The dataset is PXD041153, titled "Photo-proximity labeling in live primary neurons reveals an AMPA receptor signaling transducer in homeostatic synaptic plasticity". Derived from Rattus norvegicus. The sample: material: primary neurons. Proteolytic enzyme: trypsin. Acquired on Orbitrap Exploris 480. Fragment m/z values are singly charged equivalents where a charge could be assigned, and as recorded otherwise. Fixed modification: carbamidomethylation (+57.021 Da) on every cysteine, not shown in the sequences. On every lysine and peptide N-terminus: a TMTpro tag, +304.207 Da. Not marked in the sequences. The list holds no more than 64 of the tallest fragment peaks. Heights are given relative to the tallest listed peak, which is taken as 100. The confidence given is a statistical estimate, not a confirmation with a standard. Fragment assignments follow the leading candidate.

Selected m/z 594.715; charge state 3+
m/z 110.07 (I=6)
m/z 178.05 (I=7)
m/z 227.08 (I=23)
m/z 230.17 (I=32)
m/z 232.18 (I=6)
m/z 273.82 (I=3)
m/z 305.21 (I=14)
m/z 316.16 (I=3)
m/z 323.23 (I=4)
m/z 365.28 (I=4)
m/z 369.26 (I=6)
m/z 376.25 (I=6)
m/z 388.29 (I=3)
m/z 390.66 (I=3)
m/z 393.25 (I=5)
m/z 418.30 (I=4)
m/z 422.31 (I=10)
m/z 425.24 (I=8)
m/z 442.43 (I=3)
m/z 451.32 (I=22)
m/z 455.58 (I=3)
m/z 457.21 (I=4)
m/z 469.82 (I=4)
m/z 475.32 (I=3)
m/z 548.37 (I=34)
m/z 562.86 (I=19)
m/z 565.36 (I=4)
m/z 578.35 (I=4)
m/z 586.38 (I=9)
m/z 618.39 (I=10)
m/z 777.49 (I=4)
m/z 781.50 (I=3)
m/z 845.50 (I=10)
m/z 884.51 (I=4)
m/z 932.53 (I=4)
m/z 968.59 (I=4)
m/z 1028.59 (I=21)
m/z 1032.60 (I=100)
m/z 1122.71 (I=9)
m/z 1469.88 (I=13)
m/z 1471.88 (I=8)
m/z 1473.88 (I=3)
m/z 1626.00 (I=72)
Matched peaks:
| m/z | ion |
|---|---|
| 451.32 | y1 |
| 548.37 | y2 |
| 845.50 | y5 |
| 932.53 | y6 |
| 369.26 | b1^2 |
| 1028.59 | y7-NH3 |
| 305.21 | intact tag |
Candidate sequences:
* KLSPAEPK, probability 98%
PTMs: only the fixed ones | Elemental formula: C63[13C]21H143N13[15N]6O21 | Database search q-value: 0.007 | Protein: Secretory carrier-associated membrane protein (Scamp3, E9PTW1) | Position in protein: 77-84